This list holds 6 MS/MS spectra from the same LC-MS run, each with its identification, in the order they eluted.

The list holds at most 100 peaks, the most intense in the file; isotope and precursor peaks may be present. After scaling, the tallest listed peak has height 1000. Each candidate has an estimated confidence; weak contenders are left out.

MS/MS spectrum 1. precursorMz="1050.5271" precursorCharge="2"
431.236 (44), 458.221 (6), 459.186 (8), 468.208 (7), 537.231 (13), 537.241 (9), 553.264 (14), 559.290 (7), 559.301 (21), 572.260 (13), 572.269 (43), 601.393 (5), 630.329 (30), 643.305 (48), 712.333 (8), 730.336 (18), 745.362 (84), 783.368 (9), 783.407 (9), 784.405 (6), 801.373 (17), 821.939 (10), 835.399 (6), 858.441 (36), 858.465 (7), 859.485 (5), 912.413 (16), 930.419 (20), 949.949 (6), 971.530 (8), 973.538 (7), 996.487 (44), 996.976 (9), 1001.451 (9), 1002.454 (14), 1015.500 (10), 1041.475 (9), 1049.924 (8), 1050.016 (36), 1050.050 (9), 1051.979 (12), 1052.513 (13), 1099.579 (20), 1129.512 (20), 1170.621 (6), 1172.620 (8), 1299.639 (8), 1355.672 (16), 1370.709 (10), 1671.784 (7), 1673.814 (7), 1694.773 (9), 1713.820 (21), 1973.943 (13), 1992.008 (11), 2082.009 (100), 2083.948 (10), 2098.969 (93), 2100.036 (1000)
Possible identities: {"ASQGDLASAEAQLIDAQANAR": "confident"}
Molecular formula: C85H142N28O34
Precursor error: +7.3 ppm
Intensity explained: 72%
Cleavages seen: 13 of 20
Observed mass: 2099.040 Da
Order taken from the database: A1-D5, A18-R21
Peak annotations:
2100.036 → prec
745.362 → y7
643.305 → b7
431.236 → y4
572.269 → b6
858.441 → y8
630.329 → y6
559.301 → y5
1129.512 → b12
930.419 → b10
1099.579 → y10
730.336 → b8
801.373 → b9
1355.672 → b14
912.413 → b10-H2O
1370.709 → y13
783.368 → b9-H2O
1001.451 → b11
971.530 → y9
1299.639 → y12
459.186 → b5
712.333 → b8-H2O
1170.621 → y11

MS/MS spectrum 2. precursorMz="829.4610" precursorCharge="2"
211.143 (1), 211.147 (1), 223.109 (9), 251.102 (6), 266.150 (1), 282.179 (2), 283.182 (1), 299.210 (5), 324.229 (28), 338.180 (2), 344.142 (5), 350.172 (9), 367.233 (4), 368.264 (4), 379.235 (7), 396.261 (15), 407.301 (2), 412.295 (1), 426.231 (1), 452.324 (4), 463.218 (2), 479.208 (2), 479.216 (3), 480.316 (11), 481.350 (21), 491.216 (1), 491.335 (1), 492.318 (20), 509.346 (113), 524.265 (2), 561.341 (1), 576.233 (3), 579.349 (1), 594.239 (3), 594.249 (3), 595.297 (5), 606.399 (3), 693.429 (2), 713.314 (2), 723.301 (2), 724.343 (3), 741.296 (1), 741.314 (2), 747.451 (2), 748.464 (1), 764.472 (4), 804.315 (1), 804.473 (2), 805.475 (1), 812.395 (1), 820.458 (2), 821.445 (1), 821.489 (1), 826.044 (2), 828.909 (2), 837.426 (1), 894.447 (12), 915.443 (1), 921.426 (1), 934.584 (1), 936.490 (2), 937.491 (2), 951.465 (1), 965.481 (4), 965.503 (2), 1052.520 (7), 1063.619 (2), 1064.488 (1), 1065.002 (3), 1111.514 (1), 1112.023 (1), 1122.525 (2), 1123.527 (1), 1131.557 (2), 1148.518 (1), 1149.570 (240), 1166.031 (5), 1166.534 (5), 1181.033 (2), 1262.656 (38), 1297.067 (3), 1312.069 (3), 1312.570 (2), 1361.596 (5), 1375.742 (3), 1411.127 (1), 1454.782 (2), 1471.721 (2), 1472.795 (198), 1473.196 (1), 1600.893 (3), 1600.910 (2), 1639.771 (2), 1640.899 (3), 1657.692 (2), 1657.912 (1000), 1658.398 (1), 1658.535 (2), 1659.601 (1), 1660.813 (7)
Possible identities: {"GKPIIPSAGIEAWYR": "probable"}
Molecular formula: C78H120N20O20
Precursor error: +5.2 ppm
Intensity explained: 91%
Cleavages seen: 13 of 14
Observed mass: 1656.907 Da
Order taken from the database: Y14-R15
Peak annotations:
1657.912 → prec
1149.570 → y10
1472.795 → y13
509.346 → b5
1262.656 → y11
324.229 → internal PII
481.350 → a5
492.318 → b5-NH3
396.261 → b4
894.447 → y7
379.235 → b4-NH3
1052.520 → y9
595.297 → y4
965.481 → y8
764.472 → b8
368.264 → a4
452.324 → internal KPII
724.343 → y5
1600.893 → y14
1375.742 → y12
606.399 → b6
338.180 → y2
693.429 → b7
1131.557 → y10-H2O
1063.619 → b11
1454.782 → y13-H2O
820.458 → prec-H2O++
524.265 → y3
579.349 → internal PIIPSA
837.426 → y6
266.150 → b3-NH3
821.489 → b9
491.335 → b5-H2O

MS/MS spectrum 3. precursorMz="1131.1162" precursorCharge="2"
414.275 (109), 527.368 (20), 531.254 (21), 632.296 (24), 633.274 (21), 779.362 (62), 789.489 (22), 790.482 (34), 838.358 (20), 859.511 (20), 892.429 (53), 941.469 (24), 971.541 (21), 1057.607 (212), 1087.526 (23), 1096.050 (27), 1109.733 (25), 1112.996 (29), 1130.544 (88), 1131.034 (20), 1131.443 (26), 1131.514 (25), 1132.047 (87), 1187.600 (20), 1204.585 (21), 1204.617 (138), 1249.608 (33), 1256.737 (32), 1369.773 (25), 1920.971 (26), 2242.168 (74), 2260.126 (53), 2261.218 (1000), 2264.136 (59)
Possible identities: {"LAGSSSEFINVVPGNVYIPLGK": "probable"}
Molecular formula: C104H165N25O31
Precursor error: +3.3 ppm
Intensity explained: 69%
Cleavages seen: 6 of 21
Observed mass: 2260.218 Da
Order taken from the database: L1-E7, N10-V12, P13-N15, V16-I18, P19-K22
Peak annotations:
2261.218 → prec
1057.607 → y10
1204.617 → b12
414.275 → y4
779.362 → b8
892.429 → b9
1369.773 → y13
632.296 → b7
1087.526 → b11-H2O
789.489 → y7
531.254 → internal PGNVY
1187.600 → b12-NH3

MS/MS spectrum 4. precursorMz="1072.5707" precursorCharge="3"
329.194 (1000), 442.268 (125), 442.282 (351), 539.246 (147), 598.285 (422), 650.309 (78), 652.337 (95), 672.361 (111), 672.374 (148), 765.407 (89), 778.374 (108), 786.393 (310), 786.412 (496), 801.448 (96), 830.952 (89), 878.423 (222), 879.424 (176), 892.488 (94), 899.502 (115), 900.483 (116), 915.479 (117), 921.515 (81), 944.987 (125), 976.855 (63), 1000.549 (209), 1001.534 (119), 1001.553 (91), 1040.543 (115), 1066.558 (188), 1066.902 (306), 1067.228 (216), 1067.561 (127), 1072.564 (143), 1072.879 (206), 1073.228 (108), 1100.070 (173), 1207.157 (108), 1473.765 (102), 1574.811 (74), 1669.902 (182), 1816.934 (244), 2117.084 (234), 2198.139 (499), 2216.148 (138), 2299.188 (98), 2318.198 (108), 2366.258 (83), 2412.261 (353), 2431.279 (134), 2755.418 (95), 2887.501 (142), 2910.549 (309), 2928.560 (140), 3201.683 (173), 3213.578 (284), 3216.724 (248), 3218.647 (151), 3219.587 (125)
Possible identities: {"SEAPPPAQTPEVGIVTLEAQTVTLNTELPGR": "probable"}
Molecular formula: C140H231N37O49
Precursor error: +5.6 ppm
Intensity explained: 51%
Cleavages seen: 14 of 30
Observed mass: 3214.690 Da
Order taken from the database: S1-A3, P4-A7, T9-I14, L17-E18, A19-T21, T26-E27, P29-R31
Peak annotations:
329.194 → y3
2198.139 → b22-H2O
786.412 → y7
2412.261 → b24-H2O
442.282 → y4
2910.549 → y28-H2O
1816.934 → b18
2117.084 → b21
1000.549 → y9
1066.558 → prec-H2O+++
1669.902 → b17-H2O
1072.564 → prec+++
2887.501 → b28
2928.560 → y28
2216.148 → b22
899.502 → y8
672.361 → y6
778.374 → b8
1473.765 → b15
2299.188 → b23-H2O
1001.553 → y9 isotope
921.515 → y17++
650.309 → b7
1574.811 → b16

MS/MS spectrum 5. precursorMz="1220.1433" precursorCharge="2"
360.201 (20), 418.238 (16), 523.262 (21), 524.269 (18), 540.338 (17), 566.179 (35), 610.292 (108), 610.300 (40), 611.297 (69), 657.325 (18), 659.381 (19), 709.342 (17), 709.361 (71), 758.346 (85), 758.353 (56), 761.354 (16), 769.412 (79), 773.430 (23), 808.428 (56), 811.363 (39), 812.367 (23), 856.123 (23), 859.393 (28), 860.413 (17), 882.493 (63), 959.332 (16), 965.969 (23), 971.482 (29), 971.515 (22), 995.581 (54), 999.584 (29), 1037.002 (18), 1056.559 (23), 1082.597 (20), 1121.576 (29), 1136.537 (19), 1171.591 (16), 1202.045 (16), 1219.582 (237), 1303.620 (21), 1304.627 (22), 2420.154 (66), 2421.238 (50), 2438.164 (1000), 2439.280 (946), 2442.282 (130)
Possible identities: {"VVDIDGGLLLSGDTLYVVSYQGR": "probable"}
Molecular formula: C109H175N27O36
Precursor error: +1.1 ppm
Intensity explained: 41%
Cleavages seen: 10 of 22
Observed mass: 2438.272 Da
Order taken from the database: V1-L8, G12-L15, Q21-R23
Peak annotations:
2439.280 → prec
610.292 → y5
769.412 → b8
709.361 → y6
611.297 → y5 isotope
882.493 → b9
808.428 → y7
995.581 → b10
971.482 → y8
523.262 → y4
1082.597 → b11
360.201 → y3

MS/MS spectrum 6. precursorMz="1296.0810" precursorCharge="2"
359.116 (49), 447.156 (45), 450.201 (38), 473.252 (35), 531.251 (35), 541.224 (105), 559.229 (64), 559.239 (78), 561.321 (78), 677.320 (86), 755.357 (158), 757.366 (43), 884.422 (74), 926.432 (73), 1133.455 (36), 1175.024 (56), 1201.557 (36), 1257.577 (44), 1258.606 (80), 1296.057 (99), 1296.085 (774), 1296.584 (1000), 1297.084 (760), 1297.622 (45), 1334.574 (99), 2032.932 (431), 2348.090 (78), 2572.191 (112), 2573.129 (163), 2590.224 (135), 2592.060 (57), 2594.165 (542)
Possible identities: {"DQDSLPVFDTSEPSFSYDSLWR": "probable"}
Molecular formula: C116H163N27O41
Precursor error: -1.0 ppm
Intensity explained: 69%
Cleavages seen: 7 of 21
Observed mass: 2590.147 Da
Order taken from the database: D1-Q2, S4-L5, P6-V7, F8-E12, P13-F15, S16-D18, S19-R22
Peak annotations:
1296.584 → prec++ isotope
1296.085 → prec++
1297.084 → prec++ 2nd isotope
2032.932 → y17
755.357 → b7
541.224 → b5-H2O
1334.574 → b12
559.239 → b5
2348.090 → y20
561.321 → y4
884.422 → b8-H2O
926.432 → y7
359.116 → b3
1257.577 → y10

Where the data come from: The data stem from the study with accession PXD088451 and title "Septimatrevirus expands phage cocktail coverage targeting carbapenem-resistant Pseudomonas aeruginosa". Digested with trypsin. Instrument for these spectra: timsTOF HT.